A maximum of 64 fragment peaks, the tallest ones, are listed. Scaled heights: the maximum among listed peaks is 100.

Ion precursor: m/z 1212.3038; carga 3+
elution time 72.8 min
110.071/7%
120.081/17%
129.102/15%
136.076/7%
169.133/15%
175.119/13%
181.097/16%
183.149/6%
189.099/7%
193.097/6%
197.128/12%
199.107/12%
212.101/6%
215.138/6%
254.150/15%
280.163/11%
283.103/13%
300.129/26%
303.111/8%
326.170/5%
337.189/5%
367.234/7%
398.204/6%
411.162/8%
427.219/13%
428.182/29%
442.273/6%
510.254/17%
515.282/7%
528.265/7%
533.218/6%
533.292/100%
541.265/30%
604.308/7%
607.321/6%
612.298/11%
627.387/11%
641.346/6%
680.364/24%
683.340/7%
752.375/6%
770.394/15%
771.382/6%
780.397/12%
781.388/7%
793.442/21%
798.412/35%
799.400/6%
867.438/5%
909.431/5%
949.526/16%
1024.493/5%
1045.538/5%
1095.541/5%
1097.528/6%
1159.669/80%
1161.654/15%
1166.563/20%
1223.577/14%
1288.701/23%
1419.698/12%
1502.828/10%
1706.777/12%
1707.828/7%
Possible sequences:
1) (+57.02)-NQQLKEPEAAGPVGTEPTVETLEPLGVLFPSTTK, unlikely, 35%
Observed mass: 3633.890 Da
Assignments: 533.292 y5+, 680.364 y6+, 793.442 y7+, 949.526 y9+, 1159.669 y11+, 1288.701 y12+, 1502.828 y14+, 300.129 b2+, 428.182 b3+, 541.265 b4+, 798.412 b6+, 1024.493 b8+, 1095.541 b9+, 1166.563 b10+, 1223.577 b11+, 612.298 b11++, 1419.698 b13+, 129.102 y1-H2O+, 515.282 y5-H2O+, 283.103 b2-NH3+, 411.162 b3-NH3+, 780.397 b6-H2O+, 781.388 b6-NH3+, 169.133 internal-PV-CO, 181.097 internal-PT-H2O, 197.128 internal-PV, 199.107 internal-PT, 215.138 internal-TL, 254.150 internal-GPV, 528.265 internal-PTVET, 641.346 internal-PTVETL, 120.081 immonium F

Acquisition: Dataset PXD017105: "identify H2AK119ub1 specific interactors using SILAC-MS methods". Species: Homo sapiens. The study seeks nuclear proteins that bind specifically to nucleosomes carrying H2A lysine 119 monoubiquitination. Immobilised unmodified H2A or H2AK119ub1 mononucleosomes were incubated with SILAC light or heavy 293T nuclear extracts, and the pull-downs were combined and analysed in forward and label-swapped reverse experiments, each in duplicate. Experimental condition: strain: HEK293T; material: nuclear extract pull-down; extract: mononucleosome pull-down, in-gel digest; bait: H2AK119ub1 mononucleosome and unmodified H2A mononucleosome mixed. Peptides were generated by digestion with trypsin. The spectra come from Q Exactive, and fragmentation was by HCD.